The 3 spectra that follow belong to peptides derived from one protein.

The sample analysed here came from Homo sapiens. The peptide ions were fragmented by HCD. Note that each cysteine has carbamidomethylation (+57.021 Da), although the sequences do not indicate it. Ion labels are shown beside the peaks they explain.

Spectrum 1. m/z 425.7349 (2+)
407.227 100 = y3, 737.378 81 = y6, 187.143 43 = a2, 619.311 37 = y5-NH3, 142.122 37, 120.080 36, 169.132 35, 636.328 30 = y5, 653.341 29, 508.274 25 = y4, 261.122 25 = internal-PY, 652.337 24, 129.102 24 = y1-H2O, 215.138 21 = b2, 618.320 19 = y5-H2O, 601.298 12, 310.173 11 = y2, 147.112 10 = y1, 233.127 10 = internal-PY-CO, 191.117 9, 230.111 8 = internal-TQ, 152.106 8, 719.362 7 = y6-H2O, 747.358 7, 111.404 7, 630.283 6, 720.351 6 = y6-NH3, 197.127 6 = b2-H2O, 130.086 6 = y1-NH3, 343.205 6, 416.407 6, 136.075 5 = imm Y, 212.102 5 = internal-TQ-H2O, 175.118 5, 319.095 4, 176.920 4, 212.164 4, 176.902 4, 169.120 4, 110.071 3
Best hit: ITQTPYK - 99%

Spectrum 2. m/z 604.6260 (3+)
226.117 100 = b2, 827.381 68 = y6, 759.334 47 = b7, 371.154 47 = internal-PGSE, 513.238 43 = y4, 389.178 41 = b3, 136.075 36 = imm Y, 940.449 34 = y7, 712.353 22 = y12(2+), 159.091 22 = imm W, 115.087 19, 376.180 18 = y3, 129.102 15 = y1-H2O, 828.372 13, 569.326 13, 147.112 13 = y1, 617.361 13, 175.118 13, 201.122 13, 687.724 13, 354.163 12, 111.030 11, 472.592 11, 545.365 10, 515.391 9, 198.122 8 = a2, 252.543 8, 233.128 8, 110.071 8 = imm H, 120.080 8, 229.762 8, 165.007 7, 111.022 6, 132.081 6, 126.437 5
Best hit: PQYPGSEILWQHNDK - 99%

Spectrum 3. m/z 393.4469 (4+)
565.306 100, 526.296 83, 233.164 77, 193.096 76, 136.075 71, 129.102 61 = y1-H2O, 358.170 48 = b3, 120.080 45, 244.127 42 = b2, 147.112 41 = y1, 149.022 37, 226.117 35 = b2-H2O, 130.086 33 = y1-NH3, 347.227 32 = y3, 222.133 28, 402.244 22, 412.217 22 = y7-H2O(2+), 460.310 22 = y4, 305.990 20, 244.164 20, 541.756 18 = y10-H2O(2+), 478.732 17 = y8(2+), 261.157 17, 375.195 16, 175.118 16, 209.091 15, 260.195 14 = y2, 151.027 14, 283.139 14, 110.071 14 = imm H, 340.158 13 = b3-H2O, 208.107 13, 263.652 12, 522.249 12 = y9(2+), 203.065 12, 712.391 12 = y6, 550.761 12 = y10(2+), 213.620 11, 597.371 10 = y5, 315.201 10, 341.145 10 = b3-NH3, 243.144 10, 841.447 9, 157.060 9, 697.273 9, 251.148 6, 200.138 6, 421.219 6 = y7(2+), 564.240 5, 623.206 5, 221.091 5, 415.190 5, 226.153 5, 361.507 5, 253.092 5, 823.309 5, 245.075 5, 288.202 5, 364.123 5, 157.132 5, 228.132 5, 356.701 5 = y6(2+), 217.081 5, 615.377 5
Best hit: DKNIGSDEDHLSLK - 99%

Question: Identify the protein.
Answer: T-cell surface glycoprotein CD3 epsilon chain (CD3E, P07766).

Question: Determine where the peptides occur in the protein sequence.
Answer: ITQTPYK (31-37), PQYPGSEILWQHNDK (50-64), DKNIGSDEDHLSLK (72-85).

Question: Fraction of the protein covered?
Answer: 36 out of 207 residues (17%).